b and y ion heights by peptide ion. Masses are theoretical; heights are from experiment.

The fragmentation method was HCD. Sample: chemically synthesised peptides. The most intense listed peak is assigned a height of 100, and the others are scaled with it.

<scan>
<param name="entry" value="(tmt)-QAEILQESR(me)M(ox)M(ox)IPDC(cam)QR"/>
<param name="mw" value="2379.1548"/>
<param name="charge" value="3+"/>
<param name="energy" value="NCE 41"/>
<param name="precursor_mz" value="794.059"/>
<Mz>463.208 558.308 671.393 675.288 358.229 175.119 784.477 429.266 1041.578 912.535 788.372 1128.610 303.178 338.148 649.867 1039.500 723.385 578.235</Mz>
<ab>100 73 68 57 40 38 37 19 19 17 16 10 9 8 7 7 5 4</ab>
<ann>"y3" "b3" "b4" "y5" "b1" "y1" "b5" "b2" "b7" "b6" "y6" "b8" "y2" "y5^2" "b9^2" "b15^2" "b10^2" "y4"</ann>
</scan>

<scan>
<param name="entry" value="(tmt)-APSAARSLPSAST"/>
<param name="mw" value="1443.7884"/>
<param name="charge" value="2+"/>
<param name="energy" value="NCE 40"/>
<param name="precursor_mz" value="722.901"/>
<Mz>301.207 1144.596 556.329 392.237 462.219 627.366 435.753 207.098 485.292 584.338 120.066 663.372 492.295 619.856 575.304 1047.543 398.260 540.822 783.467 889.474 960.511 278.135 365.167 818.437 870.500 983.584</Mz>
<ab>100 38 22 20 19 13 11 9 8 7 6 5 4 4 3 3 2 2 2 2 2 1 1 1 1 1</ab>
<ann>"b1" "y12" "b4" "b6^2" "y5" "b5" "b7^2" "y2" "b3" "b10^2" "y1" "b12^2" "b8^2" "b11^2" "y6" "y11" "b2" "b9^2" "b6" "y9" "y10" "y3" "y4" "y8" "b7" "b8"</ann>
</scan>

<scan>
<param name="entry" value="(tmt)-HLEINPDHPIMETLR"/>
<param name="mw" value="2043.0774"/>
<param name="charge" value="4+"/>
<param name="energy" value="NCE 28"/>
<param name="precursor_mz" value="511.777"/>
<Mz>305.182 604.808 367.229 430.239 609.356 649.334 661.830 418.745 859.471 361.724 480.313 498.768 593.314 718.372 395.879 524.785 518.293 240.660 762.418 1048.562 722.440 836.483 403.541 389.251 175.119 782.893 184.118 465.924 556.282 996.530 428.230 441.556 1208.609 288.203 467.271 479.250 698.383</Mz>
<ab>100 75 72 69 66 45 44 39 38 28 26 26 25 24 15 14 13 11 11 11 10 10 9 8 7 7 6 6 5 5 3 2 2 1 1 1 1</ab>
<ann>"b3^2" "y10^2" "b1" "y7^2" "b3" "y5" "y11^2" "b5^2" "y7" "b4^2" "b2" "y8^2" "b8^2" "y12^2" "b8^3" "b7^2" "y4" "b2^2" "y6" "b7" "b4" "b5" "y10^3" "y3" "y1" "y13^2" "b1^2" "b10^3" "y9^2" "y8" "b9^3" "y11^3" "y10" "y2" "b6^2" "y12^3" "b10^2"</ann>
</scan>